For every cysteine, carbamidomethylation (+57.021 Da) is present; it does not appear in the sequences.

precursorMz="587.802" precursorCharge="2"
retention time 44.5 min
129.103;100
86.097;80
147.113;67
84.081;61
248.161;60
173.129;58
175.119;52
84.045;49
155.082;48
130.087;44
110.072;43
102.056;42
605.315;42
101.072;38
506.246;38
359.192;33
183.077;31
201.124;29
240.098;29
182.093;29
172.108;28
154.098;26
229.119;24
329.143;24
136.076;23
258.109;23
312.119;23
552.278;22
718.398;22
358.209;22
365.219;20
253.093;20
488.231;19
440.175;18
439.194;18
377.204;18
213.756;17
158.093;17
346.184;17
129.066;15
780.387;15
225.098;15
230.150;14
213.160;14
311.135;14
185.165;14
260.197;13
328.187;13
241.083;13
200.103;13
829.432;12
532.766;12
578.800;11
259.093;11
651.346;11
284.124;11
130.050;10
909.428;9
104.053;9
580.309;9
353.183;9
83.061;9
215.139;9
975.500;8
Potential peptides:
  QAEQLVEETK - 99%
Calculated monoisotopic mass: 1173.5877 Da
Matched intensity: 70%
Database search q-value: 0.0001
Fragment annotation: y1 +K = 147.113; y2 +T = 248.161; y3 +E = 377.204; y4 +E = 506.246; y5 +V = 605.315; y6 +L = 718.398; y8 +EQ = 975.500; b2 +QA = 200.103; b3 +E = 329.143; y1-H2O = 129.103; y1-NH3 = 130.087; y2-H2O = 230.150; y3-H2O = 359.192; y4-H2O = 488.231; y7-NH3 = 829.432; b2-H2O = 182.093; b2-NH3 = 183.077; b3-H2O = 311.135; b3-NH3 = 312.119; b4-H2O = 439.194; b4-NH3 = 440.175; b5-H2O = 552.278; b6-H2O = 651.346; b7-H2O = 780.387; b8-H2O = 909.428; a1 = 101.072; a2 = 172.108; prec-H2O(2+) = 578.800; int(LV-CO) = 185.165; int(VE-CO) = 201.124; int(LV) = 213.160; int(VE) = 229.119; int(EQ-H2O) = 240.098; int(EE-H2O) = 241.083; int(EQ) = 258.109; int(EE) = 259.093; imm. E-H2O = 84.045; imm. K-NH3 = 84.081; imm. L/I = 86.097; imm. E = 102.056

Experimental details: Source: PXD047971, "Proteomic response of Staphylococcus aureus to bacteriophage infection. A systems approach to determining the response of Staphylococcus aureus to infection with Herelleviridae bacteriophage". The sample derives from Staphylococcus aureus. The sample: strain: SA191REV (sequence type 239); material: cells; medium: LB. Proteins were digested with trypsin. Analysis was carried out on Q Exactive HF.